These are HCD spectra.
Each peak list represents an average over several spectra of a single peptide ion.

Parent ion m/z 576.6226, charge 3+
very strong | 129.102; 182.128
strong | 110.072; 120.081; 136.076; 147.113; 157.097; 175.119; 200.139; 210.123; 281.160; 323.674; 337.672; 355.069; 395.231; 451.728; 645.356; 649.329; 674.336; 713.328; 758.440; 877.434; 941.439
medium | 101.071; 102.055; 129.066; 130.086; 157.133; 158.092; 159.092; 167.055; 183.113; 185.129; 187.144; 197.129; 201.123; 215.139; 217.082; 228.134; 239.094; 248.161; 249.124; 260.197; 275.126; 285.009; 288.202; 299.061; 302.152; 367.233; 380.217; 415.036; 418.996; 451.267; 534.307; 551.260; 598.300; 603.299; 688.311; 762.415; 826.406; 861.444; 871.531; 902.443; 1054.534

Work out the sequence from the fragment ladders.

The uncharged mass of the precursor at m/z 576.6226 (3+) is 1726.846 Da.

y ions read from the C-terminal end; the starting point is water plus a proton (19.018):
y1 175.119: +156.101 = R
y2 288.202: +113.083 = L/I
y3 451.267: +163.065 = Y
y4 598.300: +147.033 = M(+15.99)
y5 713.328: +115.028 = D
y6 826.406: +113.078 = L/I
y7 941.439: +115.033 = D
How far from the last y ion to MH+? 786.41 = unidentified residues

Here is the b series, read from the N-terminus and starting from a proton (1.007):
b2 215.139: +214.132 = a gap that fits L/I + T (order open)
b(n) 603.299: +388.160 = unidentified residues
b(n) 674.336: +71.037 = A
b(n) 902.443: +228.107 = a gap that fits D + L/I, or E + V, or M + P (order open)

Across the two ladders, b 674.336 to the complement of y 941.439: 113.09 = L/I

Putting the steps together: <214.132><388.160>ALDLDM[Oxidation]YLR. This is not a full sequence. L is written for L/I.

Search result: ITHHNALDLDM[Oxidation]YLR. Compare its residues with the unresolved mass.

IT weighs 214.132, for the gap of 214.132.
HHN weighs 388.161, for the gap of 388.160.
Peptide mass: 1726.846 Da (calculated).

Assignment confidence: 0.99
Annotated peaks:
y1 175.119
y2 288.202
y3 451.267
y4 598.300
y5 713.328
y6 826.406
y7 941.439
b2 215.139
b5 603.299
b5^2 302.152
b6 674.336
b6^2 337.672
b8 902.443
b8^2 451.728
y1-NH3 158.092
y4-CH4SO 534.307
y5-CH4SO 649.329
y6-CH4SO 762.415
y7-CH4SO 877.434
b2-H2O 197.129
a2 187.144
H immonium 110.072
Y immonium 136.076